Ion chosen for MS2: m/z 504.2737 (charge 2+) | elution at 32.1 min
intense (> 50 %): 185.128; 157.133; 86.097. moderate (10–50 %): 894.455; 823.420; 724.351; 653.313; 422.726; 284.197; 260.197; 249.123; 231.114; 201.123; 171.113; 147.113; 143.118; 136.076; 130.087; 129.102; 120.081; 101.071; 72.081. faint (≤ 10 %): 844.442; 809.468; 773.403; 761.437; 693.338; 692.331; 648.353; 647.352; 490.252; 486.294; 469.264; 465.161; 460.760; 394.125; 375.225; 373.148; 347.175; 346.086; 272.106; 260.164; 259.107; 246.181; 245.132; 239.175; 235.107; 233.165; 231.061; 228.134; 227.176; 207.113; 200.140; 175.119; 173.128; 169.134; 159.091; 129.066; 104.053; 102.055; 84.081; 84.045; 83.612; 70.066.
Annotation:
y1 +K 147.113
y2 +L 260.197
y3 +D 375.225
y4 +D 490.252
y5 +Y 653.313
y6 +A 724.351
y7 +V 823.420
y8 +A 894.455
b2 +LA 185.128
b3 +V 284.197
y1-H2O 129.102
y1-NH3 130.087
a2 157.133
internal AV-CO 143.118
internal AV 171.113
internal AY-CO 207.113
internal DD 231.061
internal AY 235.107
internal YDD 394.125
internal AYDD 465.161
imm(V) 72.081
imm(K-NH3) 84.081
imm(L/I) 86.097
imm(Y) 136.076
Possible identities:
* LAVAYDDLK - secure
Matched intensity: 72%
Bond coverage: 8 of 8
Species: Psylliodes chrysocephalus
Observed mass: 1006.533 Da
Order not shown by the fragments: none

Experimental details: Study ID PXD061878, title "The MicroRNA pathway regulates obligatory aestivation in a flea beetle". Sample species: Psylliodes chrysocephalus. Recorded for this sample: material: whole body, adult females (pool of 4). The protease here was trypsin. Mass spectrometer Q Exactive, fragmentation HCD.